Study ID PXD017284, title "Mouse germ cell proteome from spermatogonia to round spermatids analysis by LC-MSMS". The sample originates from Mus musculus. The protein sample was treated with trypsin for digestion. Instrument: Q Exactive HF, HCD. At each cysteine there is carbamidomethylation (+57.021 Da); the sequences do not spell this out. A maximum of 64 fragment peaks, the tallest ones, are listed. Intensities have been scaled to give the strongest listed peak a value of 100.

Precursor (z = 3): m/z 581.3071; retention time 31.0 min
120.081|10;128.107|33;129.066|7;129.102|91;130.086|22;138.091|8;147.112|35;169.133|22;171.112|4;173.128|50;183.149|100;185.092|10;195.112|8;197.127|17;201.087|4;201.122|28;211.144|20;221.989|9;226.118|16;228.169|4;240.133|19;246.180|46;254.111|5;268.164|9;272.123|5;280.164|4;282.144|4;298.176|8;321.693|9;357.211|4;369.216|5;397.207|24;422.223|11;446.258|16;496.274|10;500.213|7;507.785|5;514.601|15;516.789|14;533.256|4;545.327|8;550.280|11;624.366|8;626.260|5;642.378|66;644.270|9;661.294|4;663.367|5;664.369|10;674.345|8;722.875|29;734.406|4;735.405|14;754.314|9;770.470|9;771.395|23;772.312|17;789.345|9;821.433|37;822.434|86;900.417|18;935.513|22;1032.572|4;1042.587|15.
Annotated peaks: y1 +K at 147.112 | y2 +V at 246.180 | y4 +AE at 446.258 | y5 +V at 545.327 | y6 +P at 642.378 | y6^2+ at 321.693 | y7 +K at 770.470 | y10 +GSQ at 1042.587 | y13^2+ +SSM at 674.345 | y14^2+ +P at 722.875 | y15^2+ +P at 771.395 | y15^3+ at 514.601 | b2 +VT at 201.122 | b3 +P at 298.176 | y1-18 at 129.102 | y1-17 at 130.086 | y2-18 at 228.169 | y3-18 at 357.211 | y6-18 at 624.366 | b3-18 at 280.164 | a2 at 173.128 | PSS-18 internal at 254.111 | PVA internal at 268.164 | PSS internal at 272.123 | PPS internal at 282.144 | PVAE internal at 397.207 | PVAEV internal at 496.274 | PPSSM internal at 500.213
Candidates:
1. VTPPSSMGSQKPVAEVK, probability 0.99
Modifications: none | Chemical formula: C75H128N20O25S | Calculated monoisotopic mass: 1740.9080 Da | Mass error: -4.9 ppm | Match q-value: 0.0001 | Protein match: Probable helicase senataxin (Setx, A2AKX3) | Position in protein: 1618-1634 | Species: Mus musculus | Precursor neutral mass: 1740.899 Da